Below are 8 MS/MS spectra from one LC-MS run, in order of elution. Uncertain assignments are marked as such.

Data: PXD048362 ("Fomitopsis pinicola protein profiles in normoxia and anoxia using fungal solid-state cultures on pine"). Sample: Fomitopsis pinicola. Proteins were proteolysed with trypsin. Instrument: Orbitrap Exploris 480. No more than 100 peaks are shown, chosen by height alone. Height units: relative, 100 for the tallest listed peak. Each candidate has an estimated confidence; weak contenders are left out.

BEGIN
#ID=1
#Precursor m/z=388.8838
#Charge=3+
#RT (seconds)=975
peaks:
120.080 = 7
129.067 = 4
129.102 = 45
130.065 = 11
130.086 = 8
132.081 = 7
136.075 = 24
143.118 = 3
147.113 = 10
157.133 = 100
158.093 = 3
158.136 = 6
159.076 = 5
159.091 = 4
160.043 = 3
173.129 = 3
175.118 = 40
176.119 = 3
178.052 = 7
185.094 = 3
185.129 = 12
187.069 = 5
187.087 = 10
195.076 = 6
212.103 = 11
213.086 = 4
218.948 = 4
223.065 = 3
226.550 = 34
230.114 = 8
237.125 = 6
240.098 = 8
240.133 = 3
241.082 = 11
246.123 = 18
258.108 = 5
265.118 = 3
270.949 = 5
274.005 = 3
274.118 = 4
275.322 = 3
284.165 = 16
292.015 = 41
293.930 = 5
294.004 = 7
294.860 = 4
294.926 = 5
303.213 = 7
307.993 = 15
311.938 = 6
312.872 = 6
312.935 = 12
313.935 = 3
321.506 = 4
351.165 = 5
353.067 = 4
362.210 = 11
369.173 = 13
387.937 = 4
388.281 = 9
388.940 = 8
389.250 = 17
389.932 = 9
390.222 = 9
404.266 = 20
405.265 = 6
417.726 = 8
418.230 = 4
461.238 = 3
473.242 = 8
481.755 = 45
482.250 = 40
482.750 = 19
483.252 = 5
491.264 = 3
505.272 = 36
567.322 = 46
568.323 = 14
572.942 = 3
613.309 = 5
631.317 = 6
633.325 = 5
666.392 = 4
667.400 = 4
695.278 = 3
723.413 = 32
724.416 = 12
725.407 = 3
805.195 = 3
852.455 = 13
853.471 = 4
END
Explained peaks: 175.118 -> y1+ +R, 303.213 -> y2+ +K, 567.322 -> y4+ +YT, 284.165 -> y4++, 666.392 -> y5+ +V, 723.413 -> y6+ +G, 362.210 -> y6++, 852.455 -> y7+ +E, 185.129 -> b2+ +AI, 158.093 -> y1-NH3+, 417.726 -> y7-H2O++, 481.755 -> y8-H2O++, 482.250 -> y8-NH3++, 157.133 -> a2+, 159.076 -> int(EG-CO), 187.069 -> int(EG), 230.114 -> int(QE-CO), 237.125 -> int(YT-CO), 240.098 -> int(QE-H2O), 258.108 -> int(QE), 265.118 -> int(YT), 136.075 -> imm. Y, 158.136 -> a2+ isotope, 418.230 -> y7-H2O++ isotope, 482.750 -> y8-NH3++ isotope, 483.252 -> y8-NH3++ 2nd isotope, 568.323 -> y4+ isotope, 667.400 -> y5+ isotope, 724.416 -> y6+ isotope
Proposed sequence: AIQEGVYTKR
ID confidence: high, 99%
Mass error: -0.3 ppm
Measured neutral mass: 1163.630 Da
Residues the ladder does not order: A1-I2, Y7-T8

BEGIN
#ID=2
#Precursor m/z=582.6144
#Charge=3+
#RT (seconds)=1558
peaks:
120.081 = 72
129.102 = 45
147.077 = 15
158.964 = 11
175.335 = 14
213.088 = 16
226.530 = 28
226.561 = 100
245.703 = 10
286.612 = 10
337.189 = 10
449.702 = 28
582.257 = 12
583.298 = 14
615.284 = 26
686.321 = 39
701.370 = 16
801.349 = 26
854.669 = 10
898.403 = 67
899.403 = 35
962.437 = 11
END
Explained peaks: 615.284 -> y5+, 686.321 -> y6+ +A, 801.349 -> y7+ +D, 898.403 -> y8+ +P, 449.702 -> y8++, 701.370 -> b6+, 213.088 -> int(PD), 120.081 -> imm. F, 899.403 -> y8+ isotope
Proposed sequence: VKELC[Carbamidomethyl]AFPDASESHR
ID confidence: fairly high, 90%
Mass error: +0.6 ppm
Measured neutral mass: 1744.821 Da
Residues the ladder does not order: V1-A6, S11-R15

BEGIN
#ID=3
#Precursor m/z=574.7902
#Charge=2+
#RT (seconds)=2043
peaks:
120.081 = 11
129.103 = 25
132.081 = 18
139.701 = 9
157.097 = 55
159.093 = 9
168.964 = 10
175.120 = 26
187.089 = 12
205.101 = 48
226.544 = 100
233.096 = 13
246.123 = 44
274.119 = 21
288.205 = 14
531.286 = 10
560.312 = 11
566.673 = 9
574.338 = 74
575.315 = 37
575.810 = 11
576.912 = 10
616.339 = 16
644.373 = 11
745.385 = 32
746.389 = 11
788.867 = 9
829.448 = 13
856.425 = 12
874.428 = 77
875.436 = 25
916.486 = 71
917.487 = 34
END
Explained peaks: 175.120 -> y1+ +R, 288.205 -> y2+ +L, 531.286 -> y4+ +NE, 644.373 -> y5+ +L, 829.448 -> y7+ +GQ, 916.486 -> y8+ +S, 233.096 -> b2+ +TM, 205.101 -> a2+, 917.487 -> y8+ isotope
Proposed sequence: TMSGQLNELR
ID confidence: high, 99%
Mass error: +0.3 ppm
Measured neutral mass: 1147.566 Da
Residues the ladder does not order: T1-M2, G4-Q5, N7-E8

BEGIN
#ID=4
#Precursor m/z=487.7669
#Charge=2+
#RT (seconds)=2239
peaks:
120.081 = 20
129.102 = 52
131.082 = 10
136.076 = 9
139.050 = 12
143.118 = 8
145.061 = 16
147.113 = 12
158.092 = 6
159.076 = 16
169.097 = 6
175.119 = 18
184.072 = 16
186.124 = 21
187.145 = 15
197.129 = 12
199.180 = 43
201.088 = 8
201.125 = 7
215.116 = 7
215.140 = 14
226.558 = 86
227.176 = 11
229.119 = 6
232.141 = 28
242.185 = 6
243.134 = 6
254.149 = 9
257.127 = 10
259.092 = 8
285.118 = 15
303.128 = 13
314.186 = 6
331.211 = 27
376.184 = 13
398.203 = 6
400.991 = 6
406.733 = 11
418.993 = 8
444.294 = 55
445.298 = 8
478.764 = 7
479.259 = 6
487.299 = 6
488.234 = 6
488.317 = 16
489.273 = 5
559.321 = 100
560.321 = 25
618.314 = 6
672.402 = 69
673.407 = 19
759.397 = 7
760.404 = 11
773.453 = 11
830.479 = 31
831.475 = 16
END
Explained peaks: 175.119 -> y1+ +R, 232.141 -> y2+ +G, 331.211 -> y3+ +V, 444.294 -> y4+ +I, 559.321 -> y5+ +D, 672.402 -> y6+ +L, 773.453 -> y7+ +T, 830.479 -> y8+ +G, 145.061 -> b2+ +GS, 303.128 -> b4+ +GT, 158.092 -> y1-NH3+, 215.116 -> y2-NH3+, 314.186 -> y3-NH3+, 406.733 -> y8-H2O++, 184.072 -> b3-H2O+, 285.118 -> b4-H2O+, 398.203 -> b5-H2O+, 478.764 -> precursor-H2O++, 479.259 -> precursor-NH3++, 131.082 -> int(GT-CO), 159.076 -> int(GT), 187.145 -> int(TL-CO), 197.129 -> int(TL-H2O), 201.125 -> int(LD-CO), 215.140 -> int(TL), 229.119 -> int(LD), 445.298 -> y4+ isotope, 560.321 -> y5+ isotope, 673.407 -> y6+ isotope, 831.475 -> y8+ isotope
Proposed sequence: GSGTLDIVGR
ID confidence: high, 99%
Mass error: -0.0 ppm
Measured neutral mass: 973.519 Da
Residues the ladder does not order: G1-S2

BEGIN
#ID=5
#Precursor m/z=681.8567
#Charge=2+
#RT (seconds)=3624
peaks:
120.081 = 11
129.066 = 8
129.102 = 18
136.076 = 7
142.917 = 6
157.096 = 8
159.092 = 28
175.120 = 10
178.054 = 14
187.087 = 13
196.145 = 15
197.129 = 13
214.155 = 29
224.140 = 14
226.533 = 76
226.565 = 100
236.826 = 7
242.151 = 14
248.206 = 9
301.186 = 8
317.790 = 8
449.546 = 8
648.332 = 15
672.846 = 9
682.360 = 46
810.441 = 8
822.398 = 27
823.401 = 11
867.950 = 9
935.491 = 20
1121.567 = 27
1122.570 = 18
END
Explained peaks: 301.186 -> y3+ +GPK, 648.332 -> y6+ +PYS, 822.398 -> y8+ +SS, 935.491 -> y9+ +L, 1121.567 -> y10+ +W, 242.151 -> b2+ +QI, 129.102 -> y1-H2O+, 224.140 -> b2-H2O+, 214.155 -> a2+, 672.846 -> precursor-H2O++, 136.076 -> imm. Y, 159.092 -> imm. W, 823.401 -> y8+ isotope, 1122.570 -> y10+ isotope
Proposed sequence: QIWLSSPYSGPK
ID confidence: fairly high, 90%
Mass error: +0.7 ppm
Measured neutral mass: 1361.699 Da
Residues the ladder does not order: Q1-I2, P7-S9, G10-K12

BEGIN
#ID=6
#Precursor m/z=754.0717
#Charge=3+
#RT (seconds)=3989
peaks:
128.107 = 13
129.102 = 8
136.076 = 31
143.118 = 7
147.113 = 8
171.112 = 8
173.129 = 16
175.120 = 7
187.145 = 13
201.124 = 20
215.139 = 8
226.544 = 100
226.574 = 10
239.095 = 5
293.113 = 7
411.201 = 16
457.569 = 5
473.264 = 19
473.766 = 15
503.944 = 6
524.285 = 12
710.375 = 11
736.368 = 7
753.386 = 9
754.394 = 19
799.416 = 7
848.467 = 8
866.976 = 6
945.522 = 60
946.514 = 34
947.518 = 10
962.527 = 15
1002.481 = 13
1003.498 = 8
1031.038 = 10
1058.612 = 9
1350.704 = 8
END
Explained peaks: 147.113 -> y1+ +K, 848.467 -> y8+, 945.522 -> y9+ +P, 473.264 -> y9++, 1058.612 -> y10+ +L, 1350.704 -> y12+ +YE, 201.124 -> b2+ +VT, 129.102 -> y1-H2O+, 173.129 -> a2+, 411.201 -> int(PGQQ), 524.285 -> int(PGQQI), 136.076 -> imm. Y, 473.766 -> y9++ isotope
Proposed sequence: VTPGQQISVYELPSMGLQGKK
ID confidence: fairly high, 90%
Mass error: -0.0 ppm
Measured neutral mass: 2259.193 Da
Residues the ladder does not order: V1-T2, P3-V9, Y10-E11, S14-K20

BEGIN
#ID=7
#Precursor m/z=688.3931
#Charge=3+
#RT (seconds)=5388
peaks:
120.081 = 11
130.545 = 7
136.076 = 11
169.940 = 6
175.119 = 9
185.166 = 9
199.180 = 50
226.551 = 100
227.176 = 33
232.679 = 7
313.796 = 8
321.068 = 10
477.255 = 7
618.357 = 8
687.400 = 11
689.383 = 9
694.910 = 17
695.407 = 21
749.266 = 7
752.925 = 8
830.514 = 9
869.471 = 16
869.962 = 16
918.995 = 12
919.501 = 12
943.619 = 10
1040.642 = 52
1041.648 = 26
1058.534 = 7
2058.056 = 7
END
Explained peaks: 175.119 -> y1+ +R, 618.357 -> y6+, 830.514 -> y8+ +LV, 1040.642 -> y10+ +PL, 694.910 -> y13++ +PNH, 869.471 -> y16++ +SFD, 918.995 -> y17++ +V, 227.176 -> b2+ +LL, 199.180 -> a2+, 120.081 -> imm. F, 695.407 -> y13++ isotope, 919.501 -> y17++ isotope, 1041.648 -> y10+ isotope
Proposed sequence: LLVSFDPNHPLLVAVSSVR
ID confidence: fairly high, 90%
Mass error: -0.0 ppm
Measured neutral mass: 2062.157 Da
Residues the ladder does not order: S4-D6, P7-H9, P10-L11, L12-V13, A14-V18

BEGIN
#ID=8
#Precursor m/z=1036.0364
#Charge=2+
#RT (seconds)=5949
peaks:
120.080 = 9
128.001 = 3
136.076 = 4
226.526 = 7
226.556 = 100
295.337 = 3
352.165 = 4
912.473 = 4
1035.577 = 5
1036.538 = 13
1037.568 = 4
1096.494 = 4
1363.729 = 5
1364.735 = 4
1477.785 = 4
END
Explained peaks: 912.473 -> y8+, 1363.729 -> y12+, 1477.785 -> y13+ +N, 352.165 -> b3+ +FFG, 120.080 -> imm. F, 1364.735 -> y12+ isotope
Proposed sequence: FFGLENPLQLISGADFFR
ID confidence: low, 60%
Other possibilities: something unlisted (low, 40%)
Measured neutral mass: 2070.058 Da